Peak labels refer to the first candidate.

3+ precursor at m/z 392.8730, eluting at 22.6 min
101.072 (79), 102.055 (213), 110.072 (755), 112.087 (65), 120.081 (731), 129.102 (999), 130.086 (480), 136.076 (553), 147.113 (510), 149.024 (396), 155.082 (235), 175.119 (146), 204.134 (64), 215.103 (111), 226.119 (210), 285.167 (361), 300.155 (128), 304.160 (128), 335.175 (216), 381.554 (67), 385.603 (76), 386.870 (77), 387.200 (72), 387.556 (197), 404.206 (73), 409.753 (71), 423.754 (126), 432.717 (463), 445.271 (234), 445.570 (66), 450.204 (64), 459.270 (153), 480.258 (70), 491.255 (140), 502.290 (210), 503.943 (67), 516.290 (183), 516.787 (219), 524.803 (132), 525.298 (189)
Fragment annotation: 147.113 [y1], 204.134 [y2], 335.175 [y3], 450.204 [y4], 404.206 [y8++], 432.717 [y9++], 129.102 [y1-H2O], 130.086 [y1-NH3], 480.258 [b6-H2O], 101.072 [a1], 386.870 [parent-H2O+++], 387.200 [parent-NH3+++]
Potential peptides:
  QALGGATKDMGK [99%]
Modified residues: none | Molecular formula: C48H85N15O17S | Mass error: +0.3 ppm | Share of listed intensity explained: 34% | Bond coverage: 6 of 11 | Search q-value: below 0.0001 | Residues whose order the peaks leave open: Q1-L3, G5-K8

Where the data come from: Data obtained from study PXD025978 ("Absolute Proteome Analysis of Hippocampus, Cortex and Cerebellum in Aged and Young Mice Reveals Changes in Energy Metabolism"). Sample species: Mus musculus. Sample details: strain: C57BL/10J; extract: SDS lysate, MED FASP LysC and trypsin digest. Enzymatic digestion was performed using trypsin. Instrument: Q Exactive HF; fragmentation: HCD.